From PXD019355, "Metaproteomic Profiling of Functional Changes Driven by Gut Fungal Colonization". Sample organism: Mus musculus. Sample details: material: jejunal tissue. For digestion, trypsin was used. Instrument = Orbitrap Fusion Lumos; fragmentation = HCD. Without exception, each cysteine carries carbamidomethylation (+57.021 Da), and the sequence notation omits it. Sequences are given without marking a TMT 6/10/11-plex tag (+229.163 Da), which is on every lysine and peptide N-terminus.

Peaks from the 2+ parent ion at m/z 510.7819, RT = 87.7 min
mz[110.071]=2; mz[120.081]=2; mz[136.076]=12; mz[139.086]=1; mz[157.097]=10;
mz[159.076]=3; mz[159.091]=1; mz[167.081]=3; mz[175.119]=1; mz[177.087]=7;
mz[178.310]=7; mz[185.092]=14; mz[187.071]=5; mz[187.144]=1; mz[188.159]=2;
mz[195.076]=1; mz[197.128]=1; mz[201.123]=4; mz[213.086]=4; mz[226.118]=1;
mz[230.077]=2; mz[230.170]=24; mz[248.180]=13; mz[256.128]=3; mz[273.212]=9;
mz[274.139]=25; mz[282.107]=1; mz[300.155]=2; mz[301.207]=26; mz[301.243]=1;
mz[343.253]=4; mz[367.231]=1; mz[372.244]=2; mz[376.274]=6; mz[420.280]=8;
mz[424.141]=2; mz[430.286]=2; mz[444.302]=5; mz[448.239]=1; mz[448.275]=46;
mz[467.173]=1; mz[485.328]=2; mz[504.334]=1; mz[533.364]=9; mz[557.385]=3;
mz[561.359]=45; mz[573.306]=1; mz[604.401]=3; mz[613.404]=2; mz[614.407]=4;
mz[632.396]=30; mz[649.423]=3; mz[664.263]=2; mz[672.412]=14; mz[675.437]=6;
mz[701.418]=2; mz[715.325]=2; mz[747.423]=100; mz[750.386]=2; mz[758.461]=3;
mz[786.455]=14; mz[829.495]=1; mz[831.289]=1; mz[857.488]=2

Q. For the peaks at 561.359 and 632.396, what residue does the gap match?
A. Delta = 71.037; match: alanine (A) (residue mass 71.037).

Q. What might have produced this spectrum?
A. AFLADPSA
Chance of being right: 99%

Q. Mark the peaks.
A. y2 177.09 | y3 274.14 | b1 301.21 | b2 448.28 | b3 561.36 | b4 632.40 | b5 747.42 | y2-H2O 159.08 | y3-H2O 256.13 | a1 273.21 | a2 420.28 | a3 533.36 | a4 604.40 | PS-CO internal 157.10 | PS-H2O internal 167.08 | PS internal 185.09 | AD internal 187.07 | DP internal 213.09 | LAD internal 300.16 | immonium F 120.08 | tag ion 230.17

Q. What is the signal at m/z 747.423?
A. The ion b5 accounts for m/z 747.423: the first 5 residues (AFLAD), charge 1+.

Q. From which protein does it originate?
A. Large ribosomal subunit protein uL10 (Rplp0, P14869), residues 267 to 274.